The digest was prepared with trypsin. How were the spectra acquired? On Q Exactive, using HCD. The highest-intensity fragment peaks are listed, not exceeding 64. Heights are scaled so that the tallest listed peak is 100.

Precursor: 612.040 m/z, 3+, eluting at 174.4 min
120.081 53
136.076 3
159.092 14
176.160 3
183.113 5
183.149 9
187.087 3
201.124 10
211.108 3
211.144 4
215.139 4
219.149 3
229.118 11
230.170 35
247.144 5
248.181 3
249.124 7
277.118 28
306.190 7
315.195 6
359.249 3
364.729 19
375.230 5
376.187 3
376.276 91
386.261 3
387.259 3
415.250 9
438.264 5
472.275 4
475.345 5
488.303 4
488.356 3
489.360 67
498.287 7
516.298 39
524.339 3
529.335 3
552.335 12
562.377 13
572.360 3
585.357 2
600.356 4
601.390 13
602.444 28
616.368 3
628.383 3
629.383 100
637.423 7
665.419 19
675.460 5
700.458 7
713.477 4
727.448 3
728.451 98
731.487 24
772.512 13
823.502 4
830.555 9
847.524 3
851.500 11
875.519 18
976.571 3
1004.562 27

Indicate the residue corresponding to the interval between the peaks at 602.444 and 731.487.
The peaks are 129.043 apart, matching glutamate (E) with residue mass 129.043.

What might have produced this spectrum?
(+229.16)-GGATLVFEVELLK(+229.16)
Confidence: 99%

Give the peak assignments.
{"376.28": "y1", "489.36": "y2", "602.44": "y3", "731.49": "y4", "830.56": "y5", "415.25": "b3", "516.30": "b4", "629.38": "b5", "728.45": "b6", "875.52": "b7", "1004.56": "b8", "359.25": "y1-NH3", "713.48": "y4-H2O", "498.29": "b4-H2O", "387.26": "a3", "488.30": "a4", "601.39": "a5", "700.46": "a6", "847.52": "a7", "976.57": "a8", "201.12": "internal EV-CO", "211.11": "internal EV-H2O", "215.14": "internal TL", "219.15": "internal VF-CO", "229.12": "internal EV", "247.14": "internal VF", "249.12": "internal FE-CO", "277.12": "internal FE", "376.19": "internal VFE", "120.08": "imm F", "230.17": "whole tag"}

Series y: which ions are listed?
y1, y2, y3, y4 and y5.

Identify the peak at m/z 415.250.
The ion observed at m/z 415.250 is b3. It represents the first 3 residues (GGA), charge 1+.

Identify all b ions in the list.
b3, b4, b5, b6, b7 and b8.